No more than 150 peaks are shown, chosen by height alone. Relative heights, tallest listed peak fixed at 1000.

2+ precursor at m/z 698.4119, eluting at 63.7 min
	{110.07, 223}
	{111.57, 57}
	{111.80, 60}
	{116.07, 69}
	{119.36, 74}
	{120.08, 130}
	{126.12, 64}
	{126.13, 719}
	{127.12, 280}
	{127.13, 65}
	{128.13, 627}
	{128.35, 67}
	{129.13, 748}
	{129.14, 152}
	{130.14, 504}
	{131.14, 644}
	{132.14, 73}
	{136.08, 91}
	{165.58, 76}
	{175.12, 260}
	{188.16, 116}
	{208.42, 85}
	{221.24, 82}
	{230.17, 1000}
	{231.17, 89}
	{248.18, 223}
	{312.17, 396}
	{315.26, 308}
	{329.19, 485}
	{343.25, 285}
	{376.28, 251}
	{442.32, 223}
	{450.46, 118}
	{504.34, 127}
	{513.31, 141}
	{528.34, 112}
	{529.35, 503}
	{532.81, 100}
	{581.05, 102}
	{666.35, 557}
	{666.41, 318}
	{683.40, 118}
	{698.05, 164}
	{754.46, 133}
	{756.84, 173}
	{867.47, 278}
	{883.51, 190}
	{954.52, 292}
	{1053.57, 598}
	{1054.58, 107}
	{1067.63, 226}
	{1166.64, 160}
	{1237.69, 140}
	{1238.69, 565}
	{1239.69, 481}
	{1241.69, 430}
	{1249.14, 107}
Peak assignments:
m/z 126.12: tag reporter
m/z 126.13: tag reporter
m/z 127.12: tag reporter
m/z 127.13: tag reporter
m/z 128.13: tag reporter
m/z 129.13: tag reporter
m/z 129.14: tag reporter
m/z 130.14: tag reporter
m/z 131.14: tag reporter
m/z 132.14: tag reporter M+1
m/z 175.12: y1
m/z 230.17: intact tag
m/z 231.17: intact tag M+1
m/z 312.17: y3-NH3
m/z 315.26: a1
m/z 329.19: y3
m/z 343.25: b1
m/z 442.32: b2
m/z 513.31: y5
m/z 529.35: b3
m/z 754.46: b5
m/z 867.47: y8
m/z 883.51: b6
m/z 1053.57: y10
m/z 1054.58: y10 M+1
m/z 1067.63: b8
Candidate: [TMT6plex]-IVSPQEALPGR
Reliability: 0.99
Chemical formula: C59[13C]4H107N16[15N]O18
Explained intensity: 62%
Measured neutral mass: 1394.809 Da
Order taken from the database: P4-Q5, A7-L8, P9-G10

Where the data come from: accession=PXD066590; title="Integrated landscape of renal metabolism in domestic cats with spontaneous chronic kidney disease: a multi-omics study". Origin (species): Felis catus. The sample: material: kidney medulla. Enzyme: trypsin. Acquisition instrument: Orbitrap Fusion Lumos.